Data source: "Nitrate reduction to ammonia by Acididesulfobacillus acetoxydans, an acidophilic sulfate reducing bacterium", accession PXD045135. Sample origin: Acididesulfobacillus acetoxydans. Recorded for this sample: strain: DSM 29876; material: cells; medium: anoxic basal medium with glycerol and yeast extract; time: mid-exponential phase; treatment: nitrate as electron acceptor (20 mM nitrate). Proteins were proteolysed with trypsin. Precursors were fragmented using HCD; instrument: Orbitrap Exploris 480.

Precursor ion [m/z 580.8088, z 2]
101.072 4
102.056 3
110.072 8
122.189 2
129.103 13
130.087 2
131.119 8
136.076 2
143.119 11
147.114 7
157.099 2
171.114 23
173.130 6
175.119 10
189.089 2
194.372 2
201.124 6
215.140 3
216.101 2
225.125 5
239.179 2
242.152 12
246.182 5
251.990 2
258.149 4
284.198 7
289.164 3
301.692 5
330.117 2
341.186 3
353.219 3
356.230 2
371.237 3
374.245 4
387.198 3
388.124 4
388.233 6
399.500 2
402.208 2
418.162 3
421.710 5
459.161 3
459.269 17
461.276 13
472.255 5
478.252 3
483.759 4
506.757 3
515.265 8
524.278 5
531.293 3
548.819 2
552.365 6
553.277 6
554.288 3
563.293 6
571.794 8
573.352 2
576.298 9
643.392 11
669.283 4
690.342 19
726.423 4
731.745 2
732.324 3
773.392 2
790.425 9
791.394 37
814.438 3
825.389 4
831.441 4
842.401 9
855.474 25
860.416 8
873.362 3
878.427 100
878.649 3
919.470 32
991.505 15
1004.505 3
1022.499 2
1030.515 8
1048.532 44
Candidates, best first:
  IQEM[+15.9949]ALAVNR | near certain, 99%
Chemical formula: C48H85N15O16S
Monoisotopic mass: 1159.6019 Da
Explained intensity: 24%
Bonds covered: 7 of 9
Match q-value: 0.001
From protein: Phosphoribosylaminoimidazole-succinocarboxamide synthase (purC, A0A8S0W7N9)
Residues: 151-160
Observed mass: 1159.603 Da
Order not fixed by the main ion series: I1-Q2, A5-L6
Labelled peaks: y8 919.470 | y8-CH4SO 855.474 | y4 459.269 | b2 242.152 | y6 643.392 | y1 175.119 | y7 790.425 | y9-NH3 1030.515 | y9-H2O 2+ 515.265 | y3 388.233 | b2-NH3 225.125 | Q immonium 101.072 | y2 289.164 | y7-NH3 2+ 387.198 | E immonium 102.056 | b7 773.392
Likely also present: LGLSTNDSQVK, 2+, precursor 581.31. Ions: y1 147.114 | b2 171.114 | y2 246.182 | b3 284.198 | y3 374.245 | y4 461.276 | y5 576.298 | y6 690.342 | y7 791.394 | y8 878.427 | y9 991.505 | y10 1048.532